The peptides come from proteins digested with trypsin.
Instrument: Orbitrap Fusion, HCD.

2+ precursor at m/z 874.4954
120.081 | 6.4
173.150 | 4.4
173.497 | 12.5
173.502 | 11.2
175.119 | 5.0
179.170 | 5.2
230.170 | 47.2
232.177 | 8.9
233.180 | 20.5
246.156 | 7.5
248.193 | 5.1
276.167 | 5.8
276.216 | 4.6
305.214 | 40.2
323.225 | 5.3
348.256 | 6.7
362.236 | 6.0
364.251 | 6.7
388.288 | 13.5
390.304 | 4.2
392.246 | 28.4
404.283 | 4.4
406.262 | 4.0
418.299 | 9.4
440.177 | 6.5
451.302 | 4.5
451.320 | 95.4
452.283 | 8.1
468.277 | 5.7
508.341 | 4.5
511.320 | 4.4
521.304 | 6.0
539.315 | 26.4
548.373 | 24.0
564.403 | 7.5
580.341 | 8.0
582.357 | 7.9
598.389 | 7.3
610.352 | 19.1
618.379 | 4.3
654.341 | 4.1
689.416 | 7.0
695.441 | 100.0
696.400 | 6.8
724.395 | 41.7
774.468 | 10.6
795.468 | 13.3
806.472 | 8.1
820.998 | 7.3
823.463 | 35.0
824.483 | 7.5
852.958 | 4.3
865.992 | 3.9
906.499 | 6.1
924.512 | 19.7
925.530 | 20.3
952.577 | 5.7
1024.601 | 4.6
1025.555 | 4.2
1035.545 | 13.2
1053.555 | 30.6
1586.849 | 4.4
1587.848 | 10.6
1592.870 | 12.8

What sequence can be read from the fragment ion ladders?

The precursor m/z of 874.4954 at charge 2+ translates to a neutral mass of 1746.976 Da.

y ladder from the C-terminus, baseline water + proton = 19.018:
y1 451.320: +432.302 = K(+304.21)
y2 598.389: +147.069 = F
y3 695.441: +97.052 = P
y4 824.483: +129.042 = E
y5 925.530: +101.047 = T
y6 1024.601: +99.071 = V
Delta (MH+ - last y): 723.38 = a gap, left open

b series from the N-terminal end, starting value H+ (1.007):
b1 392.246: +391.239 = S with the terminal +304.21
b2 539.315: +147.069 = F
b3 610.352: +71.037 = A
b4 724.395: +114.043 = N
b5 823.463: +99.068 = V
b6 924.512: +101.049 = T
b7 1053.555: +129.043 = E
From the last b ion to the whole peptide (MH+ - H2O): 676.42 = a gap, left open

The matched sequence, [+304.2071]-SFANVTEPFK[+304.2071], has a theoretical mass of 1746.980 Da.

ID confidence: 99%
Ion assignments:
imm(F) 120.081
whole tag 305.214
a1 364.251
b1 392.246
y1 451.320
a2 511.320
b2-H2O 521.304
b2 539.315
a3 582.357
y2 598.389
b3 610.352
y3 695.441
a4 696.400
b4 724.395
a5 795.468
y4-H2O 806.472
b5 823.463
y4 824.483
precursor-NH3++ 865.992
b6-H2O 906.499
b6 924.512
y5 925.530
y6 1024.601
a7 1025.555
b7-H2O 1035.545
b7 1053.555